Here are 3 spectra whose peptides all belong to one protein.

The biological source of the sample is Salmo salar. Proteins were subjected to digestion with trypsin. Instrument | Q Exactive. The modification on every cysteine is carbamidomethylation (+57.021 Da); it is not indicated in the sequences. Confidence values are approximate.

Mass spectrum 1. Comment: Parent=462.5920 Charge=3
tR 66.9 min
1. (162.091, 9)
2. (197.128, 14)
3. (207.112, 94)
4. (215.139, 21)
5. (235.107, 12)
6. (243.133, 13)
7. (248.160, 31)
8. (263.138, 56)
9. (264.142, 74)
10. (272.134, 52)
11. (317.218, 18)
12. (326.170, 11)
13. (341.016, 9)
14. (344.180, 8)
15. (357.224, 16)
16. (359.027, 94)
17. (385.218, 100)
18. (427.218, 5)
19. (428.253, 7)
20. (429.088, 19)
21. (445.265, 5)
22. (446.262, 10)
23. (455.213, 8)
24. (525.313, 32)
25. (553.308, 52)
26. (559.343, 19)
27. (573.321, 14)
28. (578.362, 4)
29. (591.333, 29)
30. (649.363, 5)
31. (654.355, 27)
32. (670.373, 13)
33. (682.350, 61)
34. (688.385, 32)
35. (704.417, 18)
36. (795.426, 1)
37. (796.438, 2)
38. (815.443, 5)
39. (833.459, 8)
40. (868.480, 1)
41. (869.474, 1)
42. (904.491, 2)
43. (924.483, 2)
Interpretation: RDIPAEIETLTK
Probability: 99%
Other contenders: n/a
Labelled peaks: 248.160 y2; 272.134 b2; 326.170 DIP internal; 344.180 IET internal; 357.224 a3; 385.218 b3; 445.265 y4-NH3; 525.313 a5; 553.308 b5; 573.321 y5-H2O; 591.333 y5; 654.355 a6; 682.350 b6; 704.417 y6; 795.426 b7; 815.443 y7-H2O; 833.459 y7; 904.491 y8; 924.483 b8
Likely interfering peptide: SFEIEGLK (2+), giving 235.107 b2; 317.218 y3; 446.262 y4; 559.343 y5; 688.385 y6

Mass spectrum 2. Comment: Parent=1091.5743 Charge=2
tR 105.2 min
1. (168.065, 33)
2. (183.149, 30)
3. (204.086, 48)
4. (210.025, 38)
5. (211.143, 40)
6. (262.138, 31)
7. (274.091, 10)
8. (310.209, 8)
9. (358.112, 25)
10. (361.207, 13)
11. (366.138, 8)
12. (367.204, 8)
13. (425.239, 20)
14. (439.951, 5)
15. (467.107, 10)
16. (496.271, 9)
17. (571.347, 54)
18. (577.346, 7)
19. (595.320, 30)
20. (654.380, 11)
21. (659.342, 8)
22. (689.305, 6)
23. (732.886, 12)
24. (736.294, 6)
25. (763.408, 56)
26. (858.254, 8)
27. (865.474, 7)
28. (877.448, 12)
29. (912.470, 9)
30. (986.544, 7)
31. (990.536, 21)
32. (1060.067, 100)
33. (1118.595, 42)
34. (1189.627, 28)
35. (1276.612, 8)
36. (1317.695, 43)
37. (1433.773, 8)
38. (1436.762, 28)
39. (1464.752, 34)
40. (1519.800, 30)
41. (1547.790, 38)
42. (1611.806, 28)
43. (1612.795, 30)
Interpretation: [Gln->pyro-Glu]-QVRPIADNLQAQFM[Oxidation]PLVDK
Probability: 99%
Other contenders: n/a
Labelled peaks: 183.149 PI-CO internal; 211.143 PI internal; 262.138 y2; 310.209 PLV internal; 361.207 y3; 367.204 b3; 425.239 PLVD internal; 571.347 y5; 577.346 b5; 595.320 b11++; 654.380 y6-CH4SO; 659.342 b12++; 732.886 b13++; 763.408 b7; 877.448 b8; 990.536 b9; 1118.595 b10; 1189.627 b11; 1317.695 b12; 1436.762 a13; 1464.752 b13; 1547.790 b14-CH4SO; 1611.806 b14

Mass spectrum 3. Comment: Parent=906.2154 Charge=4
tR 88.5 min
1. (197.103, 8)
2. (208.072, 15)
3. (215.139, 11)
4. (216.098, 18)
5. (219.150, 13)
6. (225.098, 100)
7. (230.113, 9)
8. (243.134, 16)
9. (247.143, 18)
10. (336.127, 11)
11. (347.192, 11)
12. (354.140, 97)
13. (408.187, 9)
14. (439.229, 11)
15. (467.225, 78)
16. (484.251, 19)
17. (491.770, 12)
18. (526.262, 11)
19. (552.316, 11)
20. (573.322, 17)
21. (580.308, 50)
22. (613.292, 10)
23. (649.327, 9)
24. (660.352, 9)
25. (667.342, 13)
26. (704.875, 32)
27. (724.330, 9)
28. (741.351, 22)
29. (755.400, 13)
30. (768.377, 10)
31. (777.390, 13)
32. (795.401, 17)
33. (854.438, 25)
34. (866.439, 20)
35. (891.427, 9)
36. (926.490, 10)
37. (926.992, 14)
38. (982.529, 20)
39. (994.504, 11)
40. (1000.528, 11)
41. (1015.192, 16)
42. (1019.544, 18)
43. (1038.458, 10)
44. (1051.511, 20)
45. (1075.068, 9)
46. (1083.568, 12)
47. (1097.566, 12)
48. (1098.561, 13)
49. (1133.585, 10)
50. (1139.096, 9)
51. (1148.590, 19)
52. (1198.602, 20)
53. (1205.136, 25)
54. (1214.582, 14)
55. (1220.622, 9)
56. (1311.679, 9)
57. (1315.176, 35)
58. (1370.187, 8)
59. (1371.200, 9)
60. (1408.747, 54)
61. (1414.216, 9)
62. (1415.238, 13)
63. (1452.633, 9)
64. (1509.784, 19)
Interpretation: SHELISQAQGYLEEGKTQITPLTDKIQEHAEK
Probability: 99%
Other contenders: n/a
Labelled peaks: 197.103 a2; 215.139 IT internal; 216.098 SQ internal; 225.098 b2; 230.113 TQ internal; 243.134 EL internal; 336.127 b3-H2O; 347.192 y3; 354.140 b3; 439.229 a4; 467.225 b4; 484.251 y4; 491.770 y8++; 526.262 b10++; 552.316 a5; 580.308 b5; 613.292 y5; 649.327 b6-H2O; 667.342 b6; 704.875 y12++; 724.330 y6-NH3; 741.351 y6; 755.400 y13++; 777.390 b7-H2O; 795.401 b7; 854.438 y7; 866.439 b8; 926.490 y16++; 926.992 y16++ isotope; 982.529 y8; 994.504 b9; 1051.511 b10; 1075.068 y19-NH3++; 1083.568 y19++; 1097.566 y9; 1098.561 b20-H2O++; 1139.096 y20-H2O++; 1198.602 y10; 1214.582 b11; 1311.679 y11; 1370.187 y24-NH3++; 1408.747 y12; 1414.216 y25++; 1509.784 y13

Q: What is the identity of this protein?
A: Type-4 ice-structuring protein LS-12 (AFP4, B5XDA4).

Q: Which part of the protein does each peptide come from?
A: RDIPAEIETLTK (25-36), SHELISQAQGYLEEGKTQITPLTDKIQEHAEK (47-78), QVRPIADNLQAQFMPLVDK (93-111).

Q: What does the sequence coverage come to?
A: The protein has 145 residues and they cover 63 of them (43%).